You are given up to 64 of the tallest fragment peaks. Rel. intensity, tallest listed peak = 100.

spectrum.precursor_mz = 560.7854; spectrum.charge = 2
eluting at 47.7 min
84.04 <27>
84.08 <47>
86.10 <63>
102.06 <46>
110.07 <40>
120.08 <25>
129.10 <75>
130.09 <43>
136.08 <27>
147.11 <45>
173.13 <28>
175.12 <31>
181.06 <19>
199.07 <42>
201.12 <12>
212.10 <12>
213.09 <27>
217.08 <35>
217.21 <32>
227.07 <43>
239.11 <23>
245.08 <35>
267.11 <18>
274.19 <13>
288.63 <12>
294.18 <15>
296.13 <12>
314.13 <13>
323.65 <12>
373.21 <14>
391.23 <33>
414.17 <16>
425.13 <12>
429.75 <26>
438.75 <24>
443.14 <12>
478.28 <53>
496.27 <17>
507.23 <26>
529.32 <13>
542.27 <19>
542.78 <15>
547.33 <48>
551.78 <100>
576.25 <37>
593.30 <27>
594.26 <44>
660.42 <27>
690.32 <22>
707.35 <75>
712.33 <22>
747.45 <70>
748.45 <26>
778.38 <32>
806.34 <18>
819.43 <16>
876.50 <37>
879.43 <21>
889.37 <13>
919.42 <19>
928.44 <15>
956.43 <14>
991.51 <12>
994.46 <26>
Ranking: {"EDESIRPFK": 0.99}
Modified residues: none | Formula: C49H77N13O17 | Monoisotopic mass: 1119.5560 Da | Precursor mass error: +0.2 ppm | Matched intensity: 55% | Cleavages seen: 8 of 8 | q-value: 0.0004 | Organism: Mus musculus | Observed mass: 1119.556 Da
Identified fragments: 84.04 is immonium E-H2O, 84.08 is immonium K-NH3, 86.10 is immonium L/I, 102.06 is a1, 120.08 is immonium F, 129.10 is y1-H2O, 130.09 is y1-NH3, 147.11 is y1, 173.13 is int. SI-CO, 201.12 is int. SI, 217.08 is a2, 227.07 is b2-H2O, 245.08 is b2, 294.18 is y2, 391.23 is y3, 429.75 is y7-H2O(2+), 438.75 is y7(2+), 443.14 is b4-H2O, 496.27 is y8(2+), 529.32 is y4-H2O, 547.33 is y4, 551.78 is prec-H2O(2+), 660.42 is y5, 712.33 is b6-H2O, 747.45 is y6, 748.45 is y6 isotope, 876.50 is y7, 956.43 is b8-H2O, 991.51 is y8

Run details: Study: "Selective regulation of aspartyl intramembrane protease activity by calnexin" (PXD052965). Sample organism: Mus musculus. Recorded for this sample: material: testis; treatment: immunoprecipitation with anti-SPPL2c beads; extract: 0.5% DDM lysate, on-bead tryptic digest. Protease used: trypsin. What were the spectra measured on? Q Exactive HF.